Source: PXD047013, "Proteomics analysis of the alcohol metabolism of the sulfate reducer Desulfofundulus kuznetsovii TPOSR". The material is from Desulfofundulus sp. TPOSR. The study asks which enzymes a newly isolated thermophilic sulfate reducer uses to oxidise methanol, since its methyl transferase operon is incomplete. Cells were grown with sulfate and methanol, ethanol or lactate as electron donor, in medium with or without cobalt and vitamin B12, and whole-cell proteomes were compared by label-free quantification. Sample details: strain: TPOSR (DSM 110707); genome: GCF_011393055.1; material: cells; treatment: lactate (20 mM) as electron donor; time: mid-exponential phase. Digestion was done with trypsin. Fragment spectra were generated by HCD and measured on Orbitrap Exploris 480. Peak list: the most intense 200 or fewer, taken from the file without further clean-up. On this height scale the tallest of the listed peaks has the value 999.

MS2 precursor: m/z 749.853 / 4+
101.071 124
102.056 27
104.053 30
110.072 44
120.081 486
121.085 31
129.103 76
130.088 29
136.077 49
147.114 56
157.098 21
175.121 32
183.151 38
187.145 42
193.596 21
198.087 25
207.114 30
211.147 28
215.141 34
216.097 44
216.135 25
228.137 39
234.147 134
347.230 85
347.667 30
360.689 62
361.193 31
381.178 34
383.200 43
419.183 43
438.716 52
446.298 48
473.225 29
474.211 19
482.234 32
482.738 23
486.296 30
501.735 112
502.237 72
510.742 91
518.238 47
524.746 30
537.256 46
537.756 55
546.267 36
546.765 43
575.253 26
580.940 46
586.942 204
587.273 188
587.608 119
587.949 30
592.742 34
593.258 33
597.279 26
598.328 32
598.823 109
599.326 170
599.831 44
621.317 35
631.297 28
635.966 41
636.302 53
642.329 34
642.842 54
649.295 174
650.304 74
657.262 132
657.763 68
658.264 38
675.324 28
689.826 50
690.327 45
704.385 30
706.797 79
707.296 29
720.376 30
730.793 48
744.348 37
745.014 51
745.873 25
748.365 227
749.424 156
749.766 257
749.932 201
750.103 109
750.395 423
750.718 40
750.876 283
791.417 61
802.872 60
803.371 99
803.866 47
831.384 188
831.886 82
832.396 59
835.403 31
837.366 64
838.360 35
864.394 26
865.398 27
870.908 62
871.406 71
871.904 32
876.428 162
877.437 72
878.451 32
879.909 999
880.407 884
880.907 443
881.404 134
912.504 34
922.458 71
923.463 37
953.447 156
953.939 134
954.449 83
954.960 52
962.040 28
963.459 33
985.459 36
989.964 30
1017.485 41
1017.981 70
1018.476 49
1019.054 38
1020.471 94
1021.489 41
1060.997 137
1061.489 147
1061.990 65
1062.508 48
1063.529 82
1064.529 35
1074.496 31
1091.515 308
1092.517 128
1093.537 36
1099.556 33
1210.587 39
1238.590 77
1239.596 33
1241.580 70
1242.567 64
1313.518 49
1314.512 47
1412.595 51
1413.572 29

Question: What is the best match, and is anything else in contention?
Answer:
1. AYREEVQSGAFPGPEHGFDMSEEVLSK (prob. 99%)

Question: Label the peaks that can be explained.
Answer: 101.071 [imm(Q)], 102.056 [imm(E)], 104.053 [imm(M)], 110.072 [imm(H)], 120.081 [imm(F)], 121.085 [imm(F) isotope], 129.103 [y(1)-H2O], 130.088 [y(1)-NH3], 136.077 [imm(Y)], 147.114 [y(1)], 198.087 [int QS-H2O], 207.114 [a(2)], 215.141 [y(4)-NH3++], 216.097 [int QS], 216.135 [y(2)-H2O], 228.137 [int VQ], 234.147 [y(2)], 347.230 [y(3)], 381.178 [int PGPE], 438.716 [b(7)++], 446.298 [y(4)], 473.225 [b(8)-H2O++], 482.234 [b(8)++], 482.738 [b(8)++ isotope], 501.735 [b(9)-H2O++], 502.237 [b(9)-H2O++ isotope], 510.742 [b(9)++], 518.238 [int PGPEH], 537.256 [b(10)-H2O++], 537.756 [b(10)-NH3++], 546.267 [b(10)++], 546.765 [b(10)++ isotope], 586.942 [y(16)+++], 587.273 [y(16)+++ isotope], 587.608 [y(16)+++ 2nd isotope], 631.297 [b(5)-H2O], 635.966 [y(17)+++], 636.302 [y(17)+++ isotope], 649.295 [b(5)], 650.304 [b(5) isotope], 689.826 [y(12)++], 690.327 [y(12)++ isotope], 704.385 [y(6)], 791.417 [y(7)], 802.872 [y(14)++], 803.371 [y(14)++ isotope], 803.866 [y(14)++ 2nd isotope], 831.384 [y(15)++], 831.886 [y(15)++ isotope], 870.908 [y(16)-H2O++], 871.406 [y(16)-H2O++ isotope], 871.904 [y(16)-H2O++ 2nd isotope], 876.428 [b(7)], 877.437 [b(7) isotope], 879.909 [y(16)++], 880.407 [y(16)++ isotope], 880.907 [y(16)++ 2nd isotope], 881.404 [y(16)++ 3rd isotope], 922.458 [y(8)], 923.463 [y(8) isotope], 953.447 [y(17)++], 963.459 [b(8)], 1017.485 [y(19)++], 1017.981 [y(19)++ isotope], 1018.476 [y(19)++ 2nd isotope], 1020.471 [b(9)], 1060.997 [y(20)++], 1063.529 [a(10)], 1064.529 [a(10) isotope], 1074.496 [b(10)-NH3], 1091.515 [b(10)], 1092.517 [b(10) isotope], 1210.587 [a(11)], 1238.590 [b(11)], 1239.596 [b(11) isotope], 1241.580 [y(11)]